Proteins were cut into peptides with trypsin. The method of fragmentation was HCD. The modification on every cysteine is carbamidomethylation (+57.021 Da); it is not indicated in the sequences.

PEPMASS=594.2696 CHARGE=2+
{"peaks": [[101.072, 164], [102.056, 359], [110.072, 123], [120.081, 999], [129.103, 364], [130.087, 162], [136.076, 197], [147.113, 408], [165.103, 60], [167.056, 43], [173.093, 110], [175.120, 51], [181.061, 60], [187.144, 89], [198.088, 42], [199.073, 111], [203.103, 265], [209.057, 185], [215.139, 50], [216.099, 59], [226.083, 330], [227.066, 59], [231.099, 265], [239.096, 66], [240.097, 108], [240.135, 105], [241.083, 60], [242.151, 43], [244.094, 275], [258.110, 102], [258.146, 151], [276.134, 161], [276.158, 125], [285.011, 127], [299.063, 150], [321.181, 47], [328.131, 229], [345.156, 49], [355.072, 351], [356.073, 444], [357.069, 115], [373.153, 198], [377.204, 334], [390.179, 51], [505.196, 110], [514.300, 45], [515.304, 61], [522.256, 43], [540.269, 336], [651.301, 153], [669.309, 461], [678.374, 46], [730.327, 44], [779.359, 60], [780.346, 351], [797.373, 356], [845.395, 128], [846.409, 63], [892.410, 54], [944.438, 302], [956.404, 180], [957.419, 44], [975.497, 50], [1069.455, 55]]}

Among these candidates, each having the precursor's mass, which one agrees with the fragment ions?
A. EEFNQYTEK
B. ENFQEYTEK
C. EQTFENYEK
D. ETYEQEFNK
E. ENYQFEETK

B, ENFQEYTEK. The b and y ion matches total 4 for A, 8 for B, 3 for C, 3 for D and 4 for E.

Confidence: confident, 99%
Peaks accounted for:
y1: 147.113
y2: 276.158
y3: 377.204
y4: 540.269
y5: 669.309
y6: 797.373
y7: 944.438
b2: 244.094
y1-H2O: 129.103
y1-NH3: 130.087
y2-H2O: 258.146
y4-H2O: 522.256
y5-H2O: 651.301
y6-H2O: 779.359
y6-NH3: 780.346
y6-H2O 2+: 390.179
b2-H2O: 226.083
b2-NH3: 227.066
b3-H2O: 373.153
a1: 102.056
a2: 216.099
internal-TE-CO: 203.103
internal-TE: 231.099
internal-QE-H2O: 240.097
internal-QE: 258.110
internal-FQ: 276.134
imm. Q: 101.072
imm. F: 120.081
imm. Y: 136.076